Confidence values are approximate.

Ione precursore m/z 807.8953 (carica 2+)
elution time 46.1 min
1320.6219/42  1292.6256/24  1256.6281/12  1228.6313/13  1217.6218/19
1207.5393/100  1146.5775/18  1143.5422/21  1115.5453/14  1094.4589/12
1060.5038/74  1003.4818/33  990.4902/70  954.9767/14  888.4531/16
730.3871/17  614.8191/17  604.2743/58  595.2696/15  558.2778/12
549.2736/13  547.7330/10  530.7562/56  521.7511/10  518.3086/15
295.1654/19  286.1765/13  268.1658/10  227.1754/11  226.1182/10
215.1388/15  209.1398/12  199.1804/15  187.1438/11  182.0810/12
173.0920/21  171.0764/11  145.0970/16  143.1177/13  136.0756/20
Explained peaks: [(136.0756, "imm(Y)"), (182.0810, "y1"), (187.1438, "a2"), (199.1804, "int LL-28"), (215.1388, "b2"), (227.1754, "int LL"), (295.1654, "y2"), (518.3086, "b4"), (521.7511, "b10-18^2"), (530.7562, "b10^2"), (595.2696, "b11-18^2"), (604.2743, "b11^2"), (730.3871, "b6"), (888.4531, "b8"), (1003.4818, "b9"), (1060.5038, "b10"), (1143.5422, "b11-64"), (1207.5393, "b11"), (1256.6281, "b12-64"), (1292.6256, "a12"), (1320.6219, "b12")]
Call: ITFRPDSADGM(ox)LLY [near certain, 99%]
Mods: oxidation on M11
Formula: C72H111N17O23S
Cleavages seen: 9 of 13
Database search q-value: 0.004
Precursor neutral mass: 1613.776 Da
Cleavage: one end was not made by the enzyme
Residues whose order the peaks leave open: I1-T2, F3-R4, P5-D6, S7-A8

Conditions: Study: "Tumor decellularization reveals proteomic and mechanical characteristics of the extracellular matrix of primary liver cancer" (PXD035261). The origin of the sample is Homo sapiens. Proteolysis was carried out with trypsin. How were the spectra acquired? On Orbitrap Fusion Lumos, using HCD.